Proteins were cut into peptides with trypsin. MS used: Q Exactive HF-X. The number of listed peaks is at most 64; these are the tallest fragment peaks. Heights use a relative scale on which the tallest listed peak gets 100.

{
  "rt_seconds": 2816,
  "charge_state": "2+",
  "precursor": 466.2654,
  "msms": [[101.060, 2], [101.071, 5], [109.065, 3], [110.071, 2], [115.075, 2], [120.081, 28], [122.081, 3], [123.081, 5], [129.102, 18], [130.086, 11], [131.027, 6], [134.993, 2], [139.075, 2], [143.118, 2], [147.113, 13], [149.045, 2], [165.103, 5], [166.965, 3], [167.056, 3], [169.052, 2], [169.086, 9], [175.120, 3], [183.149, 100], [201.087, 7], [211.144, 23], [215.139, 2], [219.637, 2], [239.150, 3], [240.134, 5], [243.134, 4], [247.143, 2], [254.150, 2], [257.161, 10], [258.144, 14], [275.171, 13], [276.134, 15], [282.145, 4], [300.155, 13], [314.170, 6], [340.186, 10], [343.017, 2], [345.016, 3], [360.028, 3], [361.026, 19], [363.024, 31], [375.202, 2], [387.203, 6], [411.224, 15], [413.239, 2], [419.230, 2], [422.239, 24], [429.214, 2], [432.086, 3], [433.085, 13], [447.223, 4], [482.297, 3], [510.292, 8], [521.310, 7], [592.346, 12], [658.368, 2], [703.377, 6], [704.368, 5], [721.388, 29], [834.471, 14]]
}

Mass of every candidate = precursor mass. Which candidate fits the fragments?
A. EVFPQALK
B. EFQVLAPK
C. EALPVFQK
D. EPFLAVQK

Choice C (EALPVFQK). The b and y ions that match come to 1 for A, 1 for B, 8 for C and 2 for D.

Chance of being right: 99%
Interpreted peaks: 101.07 is Imm-Q; 120.08 is Imm-F; 129.10 is y1-H2O; 130.09 is y1-NH3; 147.11 is y1; 201.09 is b2; 257.16 is y2-H2O; 258.14 is y2-NH3; 275.17 is y2; 314.17 is b3; 375.20 is internal-VFQ; 411.22 is b4; 422.24 is y3; 482.30 is a5; 510.29 is b5; 521.31 is y4